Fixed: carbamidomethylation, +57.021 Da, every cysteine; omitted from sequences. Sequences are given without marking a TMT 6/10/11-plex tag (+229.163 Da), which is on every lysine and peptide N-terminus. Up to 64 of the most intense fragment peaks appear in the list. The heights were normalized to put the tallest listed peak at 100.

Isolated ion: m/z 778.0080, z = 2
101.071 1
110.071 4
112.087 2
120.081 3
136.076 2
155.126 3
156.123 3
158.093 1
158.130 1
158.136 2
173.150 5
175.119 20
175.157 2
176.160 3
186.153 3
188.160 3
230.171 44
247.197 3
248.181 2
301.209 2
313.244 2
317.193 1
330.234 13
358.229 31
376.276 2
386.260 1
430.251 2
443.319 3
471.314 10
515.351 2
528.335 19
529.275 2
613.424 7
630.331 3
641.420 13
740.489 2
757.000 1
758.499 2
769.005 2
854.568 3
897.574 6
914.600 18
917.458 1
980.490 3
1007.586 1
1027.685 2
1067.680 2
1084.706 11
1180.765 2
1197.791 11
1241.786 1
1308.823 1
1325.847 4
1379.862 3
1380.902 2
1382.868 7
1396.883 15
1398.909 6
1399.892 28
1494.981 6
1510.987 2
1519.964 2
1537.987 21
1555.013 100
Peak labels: 101.071 -> imm(Q); 112.087 -> imm(R-NH3); 158.093 -> y1-NH3; 175.119 -> y1; 230.171 -> cleaved tag; 330.234 -> a1; 358.229 -> b1; 443.319 -> a2; 471.314 -> b2; 515.351 -> y2-NH3; 528.335 -> b3; 613.424 -> a4; 641.420 -> b4; 740.489 -> internal PTALK; 769.005 -> p-H2O++; 897.574 -> y6-NH3; 914.600 -> y6; 1027.685 -> y7; 1067.680 -> y8-NH3; 1084.706 -> y8; 1180.765 -> y9-NH3; 1197.791 -> y9; 1380.902 -> b9; 1555.013 -> p
Rank 1: QLGLPTALKR, probability 99%
Modified residues: only the fixed ones
Intensity explained: 67%
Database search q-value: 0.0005
Source protein: mRNA turnover protein 4 homolog (MRTO4, Q9UKD2)
Position in protein: 155-164
Protein's organism: Homo sapiens
Stretches of unproven order: P5-K9

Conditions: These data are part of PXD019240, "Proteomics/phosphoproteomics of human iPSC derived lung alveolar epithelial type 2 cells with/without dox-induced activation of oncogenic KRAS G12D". Taxonomy: Homo sapiens. Sample details: strain: iPSC line with NKX2-1 GFP and SFTPC tdTomato reporters; material: iPSC-derived alveolar epithelial type 2 cells; genotype: doxycycline-inducible KRAS G12D in AAVS1; extract: whole proteome; tmt mix: doxycycline vs vehicle. Digestion was done with trypsin. The data come from Q Exactive HF-X. Peaks come from MaxQuant's processed lists, in which most multiply charged fragments are given as 1+.